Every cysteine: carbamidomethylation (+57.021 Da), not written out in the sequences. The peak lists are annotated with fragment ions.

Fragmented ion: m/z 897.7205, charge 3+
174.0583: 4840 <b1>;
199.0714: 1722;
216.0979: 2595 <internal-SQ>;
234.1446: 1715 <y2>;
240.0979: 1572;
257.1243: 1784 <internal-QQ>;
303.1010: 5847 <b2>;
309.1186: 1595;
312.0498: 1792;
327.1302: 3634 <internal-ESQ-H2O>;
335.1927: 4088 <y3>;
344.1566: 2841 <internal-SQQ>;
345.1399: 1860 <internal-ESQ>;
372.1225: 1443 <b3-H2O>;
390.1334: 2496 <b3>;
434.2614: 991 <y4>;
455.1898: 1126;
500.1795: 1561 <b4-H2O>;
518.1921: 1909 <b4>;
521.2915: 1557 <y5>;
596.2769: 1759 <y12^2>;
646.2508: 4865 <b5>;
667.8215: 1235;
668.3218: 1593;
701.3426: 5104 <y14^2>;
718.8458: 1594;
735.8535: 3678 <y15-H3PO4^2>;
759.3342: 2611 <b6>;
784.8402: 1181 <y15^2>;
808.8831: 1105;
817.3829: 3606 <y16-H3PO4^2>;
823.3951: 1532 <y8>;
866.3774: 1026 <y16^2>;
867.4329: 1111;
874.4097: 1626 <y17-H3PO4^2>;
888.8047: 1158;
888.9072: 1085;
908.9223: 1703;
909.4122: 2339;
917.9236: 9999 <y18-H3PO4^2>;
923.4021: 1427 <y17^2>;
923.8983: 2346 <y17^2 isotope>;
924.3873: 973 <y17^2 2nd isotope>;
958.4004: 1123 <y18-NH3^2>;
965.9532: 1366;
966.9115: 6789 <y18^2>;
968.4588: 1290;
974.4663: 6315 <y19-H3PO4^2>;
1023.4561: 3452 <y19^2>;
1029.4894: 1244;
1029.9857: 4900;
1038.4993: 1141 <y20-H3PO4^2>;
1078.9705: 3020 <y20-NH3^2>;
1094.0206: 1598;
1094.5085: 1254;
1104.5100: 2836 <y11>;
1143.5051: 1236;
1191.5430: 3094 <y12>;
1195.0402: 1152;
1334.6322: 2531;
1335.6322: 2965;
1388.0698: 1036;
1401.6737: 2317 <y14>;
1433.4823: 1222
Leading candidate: (+42.01)-MESQQLSNYS(+79.97)PISHGSACASVTSK (high, 99%)
Modifications: acetylation on the N-terminus and phosphorylation on S10
Formula: C107H172N31O44PS2
Cleavages seen: 17 of 23
Residues whose order the peaks leave open: P11-I12, H14-S16, A17-A19, S23-K24

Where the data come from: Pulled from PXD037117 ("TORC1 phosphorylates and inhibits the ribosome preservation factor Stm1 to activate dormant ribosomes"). Organisms in this study: Saccharomyces cerevisiae and Homo sapiens. Sample conditions: extract: phosphopeptides (Fe(III)-IMAC enrichment). Note that the instrument was Orbitrap Fusion Lumos.